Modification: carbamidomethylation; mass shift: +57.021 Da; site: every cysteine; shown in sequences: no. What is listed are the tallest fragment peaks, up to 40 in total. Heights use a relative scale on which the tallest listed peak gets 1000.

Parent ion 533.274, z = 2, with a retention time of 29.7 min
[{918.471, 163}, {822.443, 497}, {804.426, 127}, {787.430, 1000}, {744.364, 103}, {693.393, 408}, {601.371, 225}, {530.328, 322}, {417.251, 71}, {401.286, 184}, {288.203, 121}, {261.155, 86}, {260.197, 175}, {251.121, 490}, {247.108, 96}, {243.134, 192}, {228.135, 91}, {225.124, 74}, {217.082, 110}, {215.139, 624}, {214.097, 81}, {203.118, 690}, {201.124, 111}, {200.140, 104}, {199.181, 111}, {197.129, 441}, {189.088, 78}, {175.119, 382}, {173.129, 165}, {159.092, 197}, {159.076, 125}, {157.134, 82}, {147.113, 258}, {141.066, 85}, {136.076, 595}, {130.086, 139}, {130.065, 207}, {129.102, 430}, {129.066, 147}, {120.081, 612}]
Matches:
1) FMGEALIER	0.99
Backbone bonds with an ion: 5 of 8; Precursor neutral mass: 1064.533 Da; Order not fixed by the main ion series: G3-E4, L6-E8
Fragment matches: 120.081 is imm(F) | 175.119 is y1 | 251.121 is a2 | 530.328 is y4 | 601.371 is y5 | 787.430 is y7 | 918.471 is y8

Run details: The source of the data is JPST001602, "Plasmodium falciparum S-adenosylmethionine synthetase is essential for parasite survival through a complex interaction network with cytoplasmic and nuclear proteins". Sample conditions: organism: Plasmodium falciparum; strain: NF54; extract: streptavidin pull-down of biotinylated proteins; method: nanoLC-MS/MS Orbitrap Exploris 480 DDA positive mode. Peptides were produced with trypsin as the protease. Note that fragmentation was by HCD.